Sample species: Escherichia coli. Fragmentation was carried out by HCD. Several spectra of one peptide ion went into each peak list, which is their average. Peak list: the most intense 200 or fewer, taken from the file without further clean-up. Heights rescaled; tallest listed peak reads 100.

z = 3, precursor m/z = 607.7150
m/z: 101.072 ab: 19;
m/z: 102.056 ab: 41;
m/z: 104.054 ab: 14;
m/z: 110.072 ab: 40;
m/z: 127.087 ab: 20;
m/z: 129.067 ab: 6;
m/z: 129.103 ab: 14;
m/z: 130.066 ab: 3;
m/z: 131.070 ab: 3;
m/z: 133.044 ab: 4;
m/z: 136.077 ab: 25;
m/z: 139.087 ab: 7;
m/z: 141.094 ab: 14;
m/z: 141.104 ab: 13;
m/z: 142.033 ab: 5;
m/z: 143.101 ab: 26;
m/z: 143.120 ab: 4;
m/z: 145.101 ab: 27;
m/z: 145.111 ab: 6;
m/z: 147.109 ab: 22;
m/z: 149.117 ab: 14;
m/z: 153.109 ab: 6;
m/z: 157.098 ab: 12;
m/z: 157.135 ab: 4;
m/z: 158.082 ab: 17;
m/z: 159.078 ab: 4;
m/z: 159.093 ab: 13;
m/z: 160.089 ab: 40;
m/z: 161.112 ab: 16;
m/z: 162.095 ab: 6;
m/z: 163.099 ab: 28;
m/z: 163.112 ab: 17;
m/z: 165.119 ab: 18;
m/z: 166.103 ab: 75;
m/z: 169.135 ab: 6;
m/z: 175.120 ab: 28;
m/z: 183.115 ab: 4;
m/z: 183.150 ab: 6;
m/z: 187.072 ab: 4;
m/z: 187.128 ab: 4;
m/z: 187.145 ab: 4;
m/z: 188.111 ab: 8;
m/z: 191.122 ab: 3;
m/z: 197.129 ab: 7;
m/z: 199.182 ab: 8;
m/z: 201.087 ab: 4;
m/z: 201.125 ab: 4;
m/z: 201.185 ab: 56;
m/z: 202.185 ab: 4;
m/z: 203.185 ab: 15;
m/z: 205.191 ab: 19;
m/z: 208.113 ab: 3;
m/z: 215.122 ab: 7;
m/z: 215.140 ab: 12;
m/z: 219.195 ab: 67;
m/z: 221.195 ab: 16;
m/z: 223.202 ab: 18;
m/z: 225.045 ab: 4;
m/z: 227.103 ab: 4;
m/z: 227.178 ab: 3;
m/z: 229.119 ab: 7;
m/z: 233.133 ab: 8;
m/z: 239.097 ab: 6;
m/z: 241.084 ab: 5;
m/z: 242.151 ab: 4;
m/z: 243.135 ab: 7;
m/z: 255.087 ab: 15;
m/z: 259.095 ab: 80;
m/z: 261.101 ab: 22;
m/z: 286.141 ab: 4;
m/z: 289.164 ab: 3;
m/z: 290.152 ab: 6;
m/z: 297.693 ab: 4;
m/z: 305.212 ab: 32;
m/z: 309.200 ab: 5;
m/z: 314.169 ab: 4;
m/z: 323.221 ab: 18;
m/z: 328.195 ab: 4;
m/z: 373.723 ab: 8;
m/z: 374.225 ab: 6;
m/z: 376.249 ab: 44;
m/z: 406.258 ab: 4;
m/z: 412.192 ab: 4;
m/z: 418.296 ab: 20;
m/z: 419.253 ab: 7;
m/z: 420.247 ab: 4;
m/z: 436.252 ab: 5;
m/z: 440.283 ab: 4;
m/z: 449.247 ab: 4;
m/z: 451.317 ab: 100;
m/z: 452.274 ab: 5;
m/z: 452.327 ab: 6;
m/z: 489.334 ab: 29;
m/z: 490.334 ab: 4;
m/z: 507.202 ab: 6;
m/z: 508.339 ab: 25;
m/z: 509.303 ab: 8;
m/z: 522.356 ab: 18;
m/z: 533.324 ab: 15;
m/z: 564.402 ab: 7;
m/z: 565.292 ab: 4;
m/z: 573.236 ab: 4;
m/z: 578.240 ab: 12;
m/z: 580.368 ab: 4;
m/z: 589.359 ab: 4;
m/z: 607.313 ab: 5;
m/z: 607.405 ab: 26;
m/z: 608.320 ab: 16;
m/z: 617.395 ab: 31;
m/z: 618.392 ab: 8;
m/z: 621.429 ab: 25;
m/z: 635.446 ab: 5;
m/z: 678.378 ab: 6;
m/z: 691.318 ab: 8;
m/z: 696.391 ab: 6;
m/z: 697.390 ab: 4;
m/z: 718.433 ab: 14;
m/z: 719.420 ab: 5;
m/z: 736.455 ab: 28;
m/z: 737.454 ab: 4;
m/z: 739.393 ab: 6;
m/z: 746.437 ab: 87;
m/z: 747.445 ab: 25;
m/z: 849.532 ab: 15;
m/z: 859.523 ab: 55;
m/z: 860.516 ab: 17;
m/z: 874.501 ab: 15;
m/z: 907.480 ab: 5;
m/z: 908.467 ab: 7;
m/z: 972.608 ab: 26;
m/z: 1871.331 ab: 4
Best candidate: [iTRAQ8plex]-ALQELIIDGIK[iTRAQ8plex]
Reliability: secure, 99%
Chemical formula: C69[13C]14H145N19[15N]2O23 | Calculated monoisotopic mass: 1820.1233 Da | Protein match: Biotin carboxylase (accC, P24182) | Protein's organism: Escherichia coli | Stretches of unproven order: none
Identified fragments: immonium Q 101.072 | immonium E 102.056 | int(IDG) 286.141 | whole tag 305.212 | b1 376.249 | y1 451.317 | y1 13C 452.327 | b2 489.334 | b2 13C 490.334 | y2 564.402 | b3 617.395 | b3 13C 618.392 | y3 621.429 | y4-H2O 718.433 | y4-NH3 719.420 | y4 736.455 | y4 13C 737.454 | b4 746.437 | b4 13C 747.445 | y5 849.532 | b5 859.523 | b5 13C 860.516 | b6 972.608